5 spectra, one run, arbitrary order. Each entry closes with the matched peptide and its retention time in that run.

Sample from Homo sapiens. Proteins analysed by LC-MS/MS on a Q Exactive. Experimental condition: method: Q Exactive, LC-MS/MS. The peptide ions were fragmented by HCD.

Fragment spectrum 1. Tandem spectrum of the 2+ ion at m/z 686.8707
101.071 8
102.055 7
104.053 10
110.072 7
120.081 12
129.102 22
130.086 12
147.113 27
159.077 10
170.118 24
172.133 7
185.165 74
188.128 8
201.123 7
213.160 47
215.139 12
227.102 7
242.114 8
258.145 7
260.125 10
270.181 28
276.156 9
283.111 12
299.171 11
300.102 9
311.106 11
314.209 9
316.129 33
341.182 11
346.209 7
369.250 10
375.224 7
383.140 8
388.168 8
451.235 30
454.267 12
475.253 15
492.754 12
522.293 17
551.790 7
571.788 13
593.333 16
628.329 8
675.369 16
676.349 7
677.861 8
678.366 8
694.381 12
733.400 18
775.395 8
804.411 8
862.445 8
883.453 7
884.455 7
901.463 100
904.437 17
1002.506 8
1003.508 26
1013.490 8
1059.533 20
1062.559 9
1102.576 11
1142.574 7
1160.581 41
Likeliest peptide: VLTGTPESIEQAK, probability 0.99
Assigned peaks: 101.071 = imm Q, 102.055 = imm E, 129.102 = y1-H2O, 130.086 = y1-NH3, 147.113 = y1, 159.077 = TG internal, 185.165 = a2, 201.123 = y2-NH3, 213.160 = b2, 215.139 = LT internal, 227.102 = PE internal, 242.114 = TGT-H2O internal, 260.125 = TGT internal, 314.209 = b3, 346.209 = y3, 451.235 = y8^2, 454.267 = b5-H2O, 475.253 = y4, 492.754 = y9-H2O^2, 571.788 = y11-H2O^2, 628.329 = y12-H2O^2, 675.369 = y6, 677.861 = precursor-H2O^2, 678.366 = precursor-H2O^2 iso1, 804.411 = y7, 883.453 = y8-H2O, 884.455 = y8-H2O iso1, 901.463 = y8, 1002.506 = y9, 1059.533 = y10, 1142.574 = y11-H2O, 1160.581 = y11
Recorded at 83.0 min

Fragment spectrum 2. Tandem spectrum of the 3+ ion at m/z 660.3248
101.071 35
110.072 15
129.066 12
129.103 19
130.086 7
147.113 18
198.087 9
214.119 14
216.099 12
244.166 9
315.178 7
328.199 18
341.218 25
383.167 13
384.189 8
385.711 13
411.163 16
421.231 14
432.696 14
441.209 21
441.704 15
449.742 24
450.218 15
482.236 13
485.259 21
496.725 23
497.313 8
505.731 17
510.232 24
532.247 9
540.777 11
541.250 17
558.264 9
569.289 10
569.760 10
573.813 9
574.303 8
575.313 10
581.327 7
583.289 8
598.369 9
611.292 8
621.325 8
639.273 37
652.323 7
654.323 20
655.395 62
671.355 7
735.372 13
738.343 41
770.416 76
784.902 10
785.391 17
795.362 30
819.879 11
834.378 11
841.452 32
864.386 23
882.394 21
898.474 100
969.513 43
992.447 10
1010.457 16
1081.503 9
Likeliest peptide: GTDHVEVGSQAGADGTRPPK, probability 0.99
Assigned peaks: 101.071 = imm Q, 110.072 = imm H, 129.066 = AG internal, 129.103 = y1-H2O, 130.086 = y1-NH3, 147.113 = y1, 198.087 = SQ-H2O internal, 216.099 = SQ internal, 244.166 = y2, 315.178 = GTR internal, 328.199 = y6^2, 341.218 = y3, 383.167 = a4, 385.711 = y7^2, 411.163 = b4, 421.231 = y8^2, 432.696 = b9-H2O^2, 441.704 = b9^2, 449.742 = y9^2, 482.236 = a5, 485.259 = y10^2, 496.725 = b10-H2O^2, 505.731 = b10^2, 510.232 = b5, 532.247 = b11-H2O^2, 540.777 = y11-NH3^2, 541.250 = b11^2, 569.289 = y17^3, 569.760 = b12^2, 598.369 = y5, 639.273 = b6, 654.323 = precursor-H2O^3, 655.395 = y6, 735.372 = y15^2, 738.343 = b7, 770.416 = y7, 784.902 = y16^2, 795.362 = b8, 819.879 = b17^2, 841.452 = y8, 864.386 = b9-H2O, 882.394 = b9, 898.474 = y9, 969.513 = y10, 992.447 = b10-H2O, 1010.457 = b10
Recorded at 52.5 min

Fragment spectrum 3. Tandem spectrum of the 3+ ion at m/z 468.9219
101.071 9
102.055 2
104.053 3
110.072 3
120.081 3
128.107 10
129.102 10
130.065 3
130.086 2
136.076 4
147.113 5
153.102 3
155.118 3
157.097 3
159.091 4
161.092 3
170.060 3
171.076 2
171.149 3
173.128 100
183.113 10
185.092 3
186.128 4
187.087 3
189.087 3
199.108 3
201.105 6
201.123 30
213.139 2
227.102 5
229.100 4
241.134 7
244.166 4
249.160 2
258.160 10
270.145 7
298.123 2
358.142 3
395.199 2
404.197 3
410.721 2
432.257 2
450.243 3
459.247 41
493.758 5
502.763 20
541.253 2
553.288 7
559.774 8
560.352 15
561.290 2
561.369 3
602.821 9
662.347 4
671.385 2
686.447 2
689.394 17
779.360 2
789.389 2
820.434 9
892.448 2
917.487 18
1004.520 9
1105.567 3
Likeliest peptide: TVVTSPMEGTVRK, probability 0.99
Assigned peaks: 102.055 = imm E, 104.053 = imm M, 129.102 = y1-H2O, 130.086 = y1-NH3, 147.113 = y1, 157.097 = SP-CO internal, 161.092 = TS-CO internal, 171.076 = TS-H2O internal, 173.128 = a2, 183.113 = b2-H2O, 185.092 = SP internal, 189.087 = TS internal, 201.105 = PM-CO internal, 201.123 = b2, 229.100 = PM internal, 358.142 = PME internal, 410.721 = y7^2, 450.243 = y8-H2O^2, 459.247 = y8^2, 493.758 = y9-H2O^2, 502.763 = y9^2, 553.288 = y10^2, 560.352 = y5, 602.821 = y11^2, 671.385 = y6-H2O, 689.394 = y6, 820.434 = y7, 917.487 = y8, 1004.520 = y9, 1105.567 = y10
Recorded at 65.0 min

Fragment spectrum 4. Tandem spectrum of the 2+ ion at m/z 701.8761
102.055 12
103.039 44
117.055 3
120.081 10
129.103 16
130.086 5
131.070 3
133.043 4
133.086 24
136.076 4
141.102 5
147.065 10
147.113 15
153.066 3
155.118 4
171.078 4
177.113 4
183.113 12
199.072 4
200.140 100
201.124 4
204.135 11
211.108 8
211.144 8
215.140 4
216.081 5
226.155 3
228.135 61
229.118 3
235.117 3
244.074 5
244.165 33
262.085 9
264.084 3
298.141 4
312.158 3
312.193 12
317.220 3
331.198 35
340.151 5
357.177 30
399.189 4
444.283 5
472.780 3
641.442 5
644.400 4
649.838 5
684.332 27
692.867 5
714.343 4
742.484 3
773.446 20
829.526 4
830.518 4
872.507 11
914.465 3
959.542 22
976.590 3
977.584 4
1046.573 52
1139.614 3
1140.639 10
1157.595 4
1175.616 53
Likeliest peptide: NLESSVESIISPK, probability 0.99
Assigned peaks: 102.055 = imm E, 129.103 = y1-H2O, 130.086 = y1-NH3, 147.113 = y1, 183.113 = SI-H2O internal, 200.140 = a2, 201.124 = SI internal, 211.108 = b2-NH3, 226.155 = y2-H2O, 228.135 = b2, 229.118 = VE internal, 244.165 = y2, 331.198 = y3, 340.151 = b3-NH3, 357.177 = b3, 444.283 = y4, 644.400 = y6, 692.867 = precursor-H2O^2, 773.446 = y7, 872.507 = y8, 959.542 = y9, 1046.573 = y10, 1175.616 = y11
Recorded at 165.8 min

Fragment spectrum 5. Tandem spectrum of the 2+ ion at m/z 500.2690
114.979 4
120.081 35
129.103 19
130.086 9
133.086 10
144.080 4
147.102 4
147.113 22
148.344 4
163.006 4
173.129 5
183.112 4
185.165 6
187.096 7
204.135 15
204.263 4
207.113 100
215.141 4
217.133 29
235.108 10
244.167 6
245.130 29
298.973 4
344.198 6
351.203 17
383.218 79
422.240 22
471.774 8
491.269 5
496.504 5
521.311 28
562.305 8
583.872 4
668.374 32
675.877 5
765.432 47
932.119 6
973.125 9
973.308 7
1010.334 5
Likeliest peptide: SFPFVAFGK, probability 0.99
Assigned peaks: 120.081 = imm F, 129.103 = y1-H2O, 130.086 = y1-NH3, 147.113 = y1, 204.135 = y2, 207.113 = a2, 217.133 = FP-CO internal, 235.108 = b2, 245.130 = FP internal, 344.198 = PFV internal, 351.203 = y3, 383.218 = y7^2, 422.240 = y4, 491.269 = precursor-H2O^2, 521.311 = y5, 562.305 = PFVAF internal, 668.374 = y6, 765.432 = y7
Recorded at 161.8 min